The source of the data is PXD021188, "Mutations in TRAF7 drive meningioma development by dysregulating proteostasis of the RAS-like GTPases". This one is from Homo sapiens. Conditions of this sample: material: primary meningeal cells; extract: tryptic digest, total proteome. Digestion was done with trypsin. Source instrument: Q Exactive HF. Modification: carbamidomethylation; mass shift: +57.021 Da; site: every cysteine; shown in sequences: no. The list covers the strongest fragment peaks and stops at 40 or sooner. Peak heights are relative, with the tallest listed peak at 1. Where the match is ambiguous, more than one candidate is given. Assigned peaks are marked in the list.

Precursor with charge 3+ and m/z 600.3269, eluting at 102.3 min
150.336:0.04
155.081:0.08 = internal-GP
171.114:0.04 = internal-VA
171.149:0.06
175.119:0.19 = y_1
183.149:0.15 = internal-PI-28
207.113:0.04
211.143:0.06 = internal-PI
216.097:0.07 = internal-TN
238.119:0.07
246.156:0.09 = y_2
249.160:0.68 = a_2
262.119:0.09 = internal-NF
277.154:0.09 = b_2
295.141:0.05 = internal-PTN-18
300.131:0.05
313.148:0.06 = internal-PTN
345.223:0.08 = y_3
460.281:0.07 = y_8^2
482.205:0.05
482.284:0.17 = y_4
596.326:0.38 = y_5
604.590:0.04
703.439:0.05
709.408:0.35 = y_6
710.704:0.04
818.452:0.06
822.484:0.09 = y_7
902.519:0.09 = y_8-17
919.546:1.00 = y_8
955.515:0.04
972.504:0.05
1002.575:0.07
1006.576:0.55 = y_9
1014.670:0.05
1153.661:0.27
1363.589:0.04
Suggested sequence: LYGPTNFSPIINHVAR
Posterior probability: 0.99
PTMs: none
Elemental formula: C83H127N23O22
Theoretical neutral mass: 1797.9526 Da
Source protein: Copine-3 (CPNE3, O75131)
Residues: 391-406
Neutral mass: 1797.959 Da